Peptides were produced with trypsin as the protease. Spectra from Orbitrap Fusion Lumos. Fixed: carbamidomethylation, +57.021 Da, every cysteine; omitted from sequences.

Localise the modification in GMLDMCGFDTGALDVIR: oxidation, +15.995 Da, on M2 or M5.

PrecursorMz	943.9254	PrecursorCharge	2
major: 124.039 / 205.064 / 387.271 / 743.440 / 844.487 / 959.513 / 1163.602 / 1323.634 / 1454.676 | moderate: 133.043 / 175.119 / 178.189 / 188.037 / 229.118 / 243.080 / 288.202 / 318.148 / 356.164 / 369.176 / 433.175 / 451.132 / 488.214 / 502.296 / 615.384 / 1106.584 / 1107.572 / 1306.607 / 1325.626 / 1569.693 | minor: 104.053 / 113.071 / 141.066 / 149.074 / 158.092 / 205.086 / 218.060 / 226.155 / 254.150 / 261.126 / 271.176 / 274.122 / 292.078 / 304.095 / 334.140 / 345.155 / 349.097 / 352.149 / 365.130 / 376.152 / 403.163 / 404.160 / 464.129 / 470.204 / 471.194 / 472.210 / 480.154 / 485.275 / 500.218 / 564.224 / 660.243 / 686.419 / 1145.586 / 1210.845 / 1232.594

b2 at 205.064, y13 at 1454.676 and y14 at 1569.693 can be matched with the modification on M2, but not with it on M5. GM(ox)LDMCGFDTGALDVIR, modified at M2.

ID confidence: high
Assignments:
- 175.119: y1
- 288.202: y2
- 387.271: y3
- 502.296: y4
- 615.384: y5
- 686.419: y6
- 743.440: y7
- 844.487: y8
- 959.513: y9
- 1106.584: y10
- 1163.602: y11
- 1323.634: y12
- 1454.676: y13
- 1569.693: y14
- 205.064: b2
- 318.148: b3
- 433.175: b4
- 158.092: y1-NH3
- 271.176: y2-NH3
- 485.275: y4-NH3
- 1145.586: y11-H2O
- 1306.607: y12-NH3
- 141.066: b2-CH4SO
- 254.150: b3-CH4SO
- 369.176: b4-CH4SO
- 500.218: b5-CH4SO
- 660.243: b6-CH4SO
- 218.060: int(CG)
- 229.118: int(LD)
- 261.126: int(M(ox)L)
- 292.078: int(MC)
- 349.097: int(MCG)
- 365.130: int(CGF)
- 376.152: int(M(ox)LD)
- 464.129: int(DMCG)
- 480.154: int(CGFD)
- 104.053: M immonium
- 133.043: C(cam) immonium